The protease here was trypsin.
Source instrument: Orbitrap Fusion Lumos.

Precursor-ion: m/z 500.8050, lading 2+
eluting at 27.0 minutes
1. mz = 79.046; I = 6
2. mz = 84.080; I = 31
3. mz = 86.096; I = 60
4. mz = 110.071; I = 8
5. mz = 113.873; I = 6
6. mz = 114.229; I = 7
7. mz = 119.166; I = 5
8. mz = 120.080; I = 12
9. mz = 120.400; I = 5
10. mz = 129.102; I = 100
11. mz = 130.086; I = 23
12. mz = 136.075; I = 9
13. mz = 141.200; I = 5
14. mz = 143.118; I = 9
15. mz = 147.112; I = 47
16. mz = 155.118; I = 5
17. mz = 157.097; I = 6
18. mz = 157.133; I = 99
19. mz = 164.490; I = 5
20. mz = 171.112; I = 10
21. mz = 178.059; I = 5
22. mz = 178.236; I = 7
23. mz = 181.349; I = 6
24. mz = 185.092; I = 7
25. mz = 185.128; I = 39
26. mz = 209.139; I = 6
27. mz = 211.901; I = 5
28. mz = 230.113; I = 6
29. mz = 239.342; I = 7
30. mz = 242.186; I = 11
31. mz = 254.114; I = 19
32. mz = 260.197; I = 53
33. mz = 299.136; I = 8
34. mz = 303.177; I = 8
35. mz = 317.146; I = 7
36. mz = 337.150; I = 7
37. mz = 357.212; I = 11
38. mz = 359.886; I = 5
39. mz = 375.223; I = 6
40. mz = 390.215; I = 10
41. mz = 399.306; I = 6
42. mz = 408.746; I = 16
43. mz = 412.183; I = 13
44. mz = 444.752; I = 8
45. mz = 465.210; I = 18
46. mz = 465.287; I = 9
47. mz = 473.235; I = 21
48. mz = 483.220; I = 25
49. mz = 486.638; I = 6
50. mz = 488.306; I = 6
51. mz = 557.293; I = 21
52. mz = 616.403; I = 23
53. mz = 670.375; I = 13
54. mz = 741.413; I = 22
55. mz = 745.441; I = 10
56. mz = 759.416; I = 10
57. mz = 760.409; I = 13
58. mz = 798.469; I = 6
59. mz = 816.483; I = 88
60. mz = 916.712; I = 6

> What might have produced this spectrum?
AIAEKLDLK - 99%

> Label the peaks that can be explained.
84.080 (imm(K-NH3)) | 86.096 (imm(L/I)) | 129.102 (y_1-H2O) | 130.086 (y_1-NH3) | 147.112 (y_1) | 157.133 (a_2) | 185.128 (b_2) | 242.186 (y_2-H2O) | 260.197 (y_2) | 357.212 (y_3-H2O) | 375.223 (y_3) | 408.746 (y_7++) | 465.287 (y_8++) | 488.306 (y_4) | 616.403 (y_5) | 741.413 (b_7) | 745.441 (y_6) | 798.469 (y_7-H2O) | 816.483 (y_7)

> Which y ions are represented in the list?
y1, y2, y3, y4, y5, y6, y7 and y8.

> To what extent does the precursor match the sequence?
Theoretical m/z 500.8055; mass error -1.0 ppm.

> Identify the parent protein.
ABC transporter permease (CTM50_11710, A0A2D3NE40), residues 159 to 167; the same sequence is also encoded elsewhere (other genes: 10).